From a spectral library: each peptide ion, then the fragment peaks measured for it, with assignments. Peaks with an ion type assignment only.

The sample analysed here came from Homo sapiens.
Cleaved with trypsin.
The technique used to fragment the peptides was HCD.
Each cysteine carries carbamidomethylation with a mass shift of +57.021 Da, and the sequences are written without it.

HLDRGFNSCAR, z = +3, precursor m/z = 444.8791
110.072 100 immonium H
112.087 4 immonium R-NH3
120.081 10 immonium F
158.092 4 y1-NH3
175.119 10 y1
223.155 18 a2
246.155 3 y2
251.150 13 b2
261.642 3 b4²⁺
385.219 2 LDR internal
406.186 4 y3
420.707 3 b7²⁺
439.206 6 parent-NH3³⁺
464.228 4 b8²⁺
475.718 3 y8-NH3²⁺
484.230 16 y8²⁺
493.217 6 y4
533.228 4 y9-NH3²⁺
541.743 38 y9²⁺
562.272 4 b5-NH3
589.774 4 y10-NH3²⁺
590.233 5 y5-NH3
598.286 76 y10²⁺
607.262 7 y5
709.340 1 b6-NH3
754.330 1 y6
811.349 8 y7
Reliability: 99%

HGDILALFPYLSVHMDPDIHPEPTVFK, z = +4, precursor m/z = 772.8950
110.071 100 immonium H
120.081 59 immonium F
129.102 15 y1-H2O
130.086 10 y1-NH3
147.113 10 y1
195.088 12 b2
233.129 10 PY-CO internal
251.150 13 IH internal
261.123 9 PY internal
294.181 12 y2
310.115 22 b3
324.167 4 SVH internal
384.134 7 HMD internal
395.204 4 a4
423.198 15 b4
463.228 7 PDIH internal
536.284 4 b5
591.351 16 y5
607.317 25 b6
720.401 20 b7
817.445 36 y7
867.467 25 b8
954.508 5 y8
1279.673 8 y11
1408.761 7 b13-H2O
1525.720 7 y13
Reliability: 99%

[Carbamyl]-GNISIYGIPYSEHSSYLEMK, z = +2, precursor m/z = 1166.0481
215.078 10 b2
300.167 15 a3
328.161 33 b3
389.188 3 y3-H2O
397.183 35 b4-H2O
415.194 19 b4
421.207 2 SIYG internal
510.266 39 b5-H2O
528.278 5 b5
691.339 4 b6
735.833 8 y12²⁺
748.357 18 b7
857.407 5 y7
994.467 5 y8
1123.516 10 y9
1193.511 12 y10-NH3
1452.636 9 y12-H2O
1470.656 100 y12
1583.739 4 y13
1803.821 22 y15
Reliability: 99%